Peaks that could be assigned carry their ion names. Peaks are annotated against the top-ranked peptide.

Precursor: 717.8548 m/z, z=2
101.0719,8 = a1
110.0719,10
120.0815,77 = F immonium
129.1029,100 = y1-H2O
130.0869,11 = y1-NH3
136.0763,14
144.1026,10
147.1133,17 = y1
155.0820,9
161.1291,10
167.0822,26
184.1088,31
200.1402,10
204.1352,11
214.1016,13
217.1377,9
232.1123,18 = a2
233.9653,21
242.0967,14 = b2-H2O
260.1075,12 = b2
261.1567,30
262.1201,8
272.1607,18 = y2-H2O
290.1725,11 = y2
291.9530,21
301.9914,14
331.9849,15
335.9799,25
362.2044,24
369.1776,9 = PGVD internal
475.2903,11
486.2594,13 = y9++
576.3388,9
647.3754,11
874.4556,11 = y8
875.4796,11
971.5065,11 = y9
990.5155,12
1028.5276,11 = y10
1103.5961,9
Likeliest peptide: QMFGPGVDEAIE[Methyl]K [0.90]
PTMs: methylation on E12
Molecular formula: C63H99N15O21S
Monoisotopic mass: 1433.6861 Da
Precursor error: +6.3 ppm
Intensity explained: 48%
Cleavages seen: 6 of 12
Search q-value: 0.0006

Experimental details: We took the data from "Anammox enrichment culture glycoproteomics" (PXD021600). Species in the dataset: Candidatus Kuenenia stuttgartensis and Candidatus Brocadia sapporoensis. The proteins had been digested by trypsin. Acquisition: HCD on Q Exactive.